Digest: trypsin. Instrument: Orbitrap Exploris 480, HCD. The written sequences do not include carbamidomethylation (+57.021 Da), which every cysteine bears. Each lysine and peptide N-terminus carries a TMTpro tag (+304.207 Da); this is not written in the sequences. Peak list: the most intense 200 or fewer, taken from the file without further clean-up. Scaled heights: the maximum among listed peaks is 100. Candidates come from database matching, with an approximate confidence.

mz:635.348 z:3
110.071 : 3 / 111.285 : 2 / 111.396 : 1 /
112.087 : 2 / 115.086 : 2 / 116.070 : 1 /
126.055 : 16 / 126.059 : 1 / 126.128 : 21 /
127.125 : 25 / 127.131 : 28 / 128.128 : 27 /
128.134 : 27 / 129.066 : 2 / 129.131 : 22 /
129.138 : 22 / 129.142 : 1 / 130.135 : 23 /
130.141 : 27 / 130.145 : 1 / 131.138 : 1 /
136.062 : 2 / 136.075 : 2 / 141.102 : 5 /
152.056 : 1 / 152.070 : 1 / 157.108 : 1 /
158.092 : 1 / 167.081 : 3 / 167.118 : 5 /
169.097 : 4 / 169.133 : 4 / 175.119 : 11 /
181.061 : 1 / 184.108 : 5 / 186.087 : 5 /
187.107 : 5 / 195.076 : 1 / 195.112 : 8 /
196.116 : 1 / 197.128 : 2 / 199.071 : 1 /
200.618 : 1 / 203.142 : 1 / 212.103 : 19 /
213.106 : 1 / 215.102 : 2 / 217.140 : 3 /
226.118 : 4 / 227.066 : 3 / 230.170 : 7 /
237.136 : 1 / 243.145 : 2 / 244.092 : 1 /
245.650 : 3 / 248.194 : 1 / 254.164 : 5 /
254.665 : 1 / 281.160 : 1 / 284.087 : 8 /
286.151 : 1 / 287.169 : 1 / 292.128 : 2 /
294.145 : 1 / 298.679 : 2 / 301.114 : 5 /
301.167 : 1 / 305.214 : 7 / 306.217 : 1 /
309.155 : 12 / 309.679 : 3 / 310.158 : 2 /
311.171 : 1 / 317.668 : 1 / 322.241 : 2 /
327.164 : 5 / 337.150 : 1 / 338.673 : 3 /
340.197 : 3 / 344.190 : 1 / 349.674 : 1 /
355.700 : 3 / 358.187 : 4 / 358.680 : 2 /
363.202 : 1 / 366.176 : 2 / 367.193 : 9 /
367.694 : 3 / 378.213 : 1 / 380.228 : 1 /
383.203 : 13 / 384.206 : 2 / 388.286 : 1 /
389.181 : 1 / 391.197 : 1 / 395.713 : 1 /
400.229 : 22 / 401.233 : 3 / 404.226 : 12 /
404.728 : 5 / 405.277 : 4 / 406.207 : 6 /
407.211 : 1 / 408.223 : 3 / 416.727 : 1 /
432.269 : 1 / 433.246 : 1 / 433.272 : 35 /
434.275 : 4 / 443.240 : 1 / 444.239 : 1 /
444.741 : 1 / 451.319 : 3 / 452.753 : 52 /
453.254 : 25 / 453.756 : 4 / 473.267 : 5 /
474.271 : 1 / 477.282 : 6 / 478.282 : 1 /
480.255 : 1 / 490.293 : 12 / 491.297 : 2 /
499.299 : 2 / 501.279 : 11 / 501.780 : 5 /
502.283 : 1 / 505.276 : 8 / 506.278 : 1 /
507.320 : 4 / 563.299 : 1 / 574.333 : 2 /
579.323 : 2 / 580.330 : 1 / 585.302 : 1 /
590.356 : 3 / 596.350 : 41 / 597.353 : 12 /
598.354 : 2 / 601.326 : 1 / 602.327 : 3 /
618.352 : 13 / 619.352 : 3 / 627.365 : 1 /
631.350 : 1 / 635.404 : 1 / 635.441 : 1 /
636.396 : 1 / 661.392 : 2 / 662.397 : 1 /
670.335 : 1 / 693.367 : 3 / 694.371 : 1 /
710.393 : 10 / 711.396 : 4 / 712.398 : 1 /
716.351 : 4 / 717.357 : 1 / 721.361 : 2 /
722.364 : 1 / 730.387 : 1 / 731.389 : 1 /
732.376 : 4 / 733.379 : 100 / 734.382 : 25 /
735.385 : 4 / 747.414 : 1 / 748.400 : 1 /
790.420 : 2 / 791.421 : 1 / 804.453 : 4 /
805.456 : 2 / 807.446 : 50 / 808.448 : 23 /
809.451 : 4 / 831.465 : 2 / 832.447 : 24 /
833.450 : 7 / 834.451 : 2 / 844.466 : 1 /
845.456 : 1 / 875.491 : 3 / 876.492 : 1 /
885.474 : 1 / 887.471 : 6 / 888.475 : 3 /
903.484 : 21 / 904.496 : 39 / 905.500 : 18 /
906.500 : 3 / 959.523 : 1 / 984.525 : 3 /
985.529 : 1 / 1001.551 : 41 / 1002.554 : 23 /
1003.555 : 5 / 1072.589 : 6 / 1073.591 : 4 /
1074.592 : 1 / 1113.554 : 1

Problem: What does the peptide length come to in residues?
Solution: It has 15 residues.

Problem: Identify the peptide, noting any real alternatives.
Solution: QGQDVAPPPNPVPQR
Probability: 99%

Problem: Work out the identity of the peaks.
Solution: 175.119 = y1 | 400.229 = y3 | 200.618 = y3 2+ | 499.299 = y4 | 596.350 = y5 | 298.679 = y5 2+ | 710.393 = y6 | 355.700 = y6 2+ | 807.446 = y7 | 404.226 = y7 2+ | 904.496 = y8 | 452.753 = y8 2+ | 1001.551 = y9 | 501.279 = y9 2+ | 1072.589 = y10 | 433.272 = b1 | 490.293 = b2 | 618.352 = b3 | 733.379 = b4 | 832.447 = b5 | 903.484 = b6 | 157.108 = y1-H2O | 158.092 = y1-NH3 | 286.151 = y2-NH3 | 383.203 = y3-NH3 | 579.323 = y5-NH3 | 693.367 = y6-NH3 | 790.420 = y7-NH3 | 395.713 = y7-NH3 2+ | 887.471 = y8-NH3 | 444.239 = y8-NH3 2+ | 984.525 = y9-NH3 | 473.267 = b2-NH3 | 601.326 = b3-NH3 | 716.351 = b4-NH3 | 885.474 = b6-H2O | 405.277 = a1 | 590.356 = a3 | 804.453 = a5 | 875.491 = a6 | 141.102 = int. AP-CO | 167.118 = int. PP-CO | 169.097 = int. AP | 169.133 = int. PV-CO | 184.108 = int. PN-CO | 186.087 = int. GQ | 187.107 = int. DV-CO | 195.112 = int. PP | 197.128 = int. PV | 212.103 = int. PN | 215.102 = int. DV | 226.118 = int. PQ | 244.092 = int. QD | 301.114 = int. GQD | 309.155 = int. PPN | 311.171 = int. NPV | 363.202 = int. APPP | 406.207 = int. PPPN | 408.223 = int. PNPV | 505.276 = int. PPNPV | 602.327 = int. PPPNPV | 112.087 = immonium R-NH3 | 305.214 = intact tag | 126.128 = tag reporter | 127.125 = tag reporter | 127.131 = tag reporter | 128.128 = tag reporter | 128.134 = tag reporter | 129.131 = tag reporter | 129.138 = tag reporter | 129.142 = tag reporter | 130.135 = tag reporter | 130.141 = tag reporter | 130.145 = tag reporter | 131.138 = tag reporter | 196.116 = int. PP M+1 | 213.106 = int. PN M+1 | 306.217 = intact tag M+1 | 310.158 = int. PPN M+1 | 384.206 = y3-NH3 M+1 | 401.233 = y3 M+1 | 404.728 = y7 2+ M+1 | 407.211 = int. PPPN M+1 | 434.275 = b1 M+1 | 444.741 = y8-NH3 2+ M+1 | 453.254 = y8 2+ M+1 | 453.756 = y8 2+ M+2 | 474.271 = b2-NH3 M+1 | 491.297 = b2 M+1 | 501.780 = y9 2+ M+1 | 502.283 = y9 2+ M+2 | 506.278 = int. PPNPV M+1 | 580.330 = y5-NH3 M+1 | 597.353 = y5 M+1 | 598.354 = y5 M+2 | 619.352 = b3 M+1 | 694.371 = y6-NH3 M+1 | 711.396 = y6 M+1 | 712.398 = y6 M+2 | 717.357 = b4-NH3 M+1 | 734.382 = b4 M+1 | 735.385 = b4 M+2 | 791.421 = y7-NH3 M+1 | 805.456 = a5 M+1 | 808.448 = y7 M+1 | 809.451 = y7 M+2 | 833.450 = b5 M+1 | 834.451 = b5 M+2 | 876.492 = a6 M+1 | 888.475 = y8-NH3 M+1 | 905.500 = y8 M+1 | 906.500 = y8 M+2 | 985.529 = y9-NH3 M+1 | 1002.554 = y9 M+1 | 1003.555 = y9 M+2 | 1073.591 = y10 M+1 | 1074.592 = y10 M+2

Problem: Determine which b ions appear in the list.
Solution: b1, b2, b3, b4, b5 and b6.

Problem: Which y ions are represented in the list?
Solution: y1, y3, y4, y5, y6, y7, y8, y9 and y10.

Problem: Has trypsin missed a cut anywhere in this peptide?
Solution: The peptide contains none.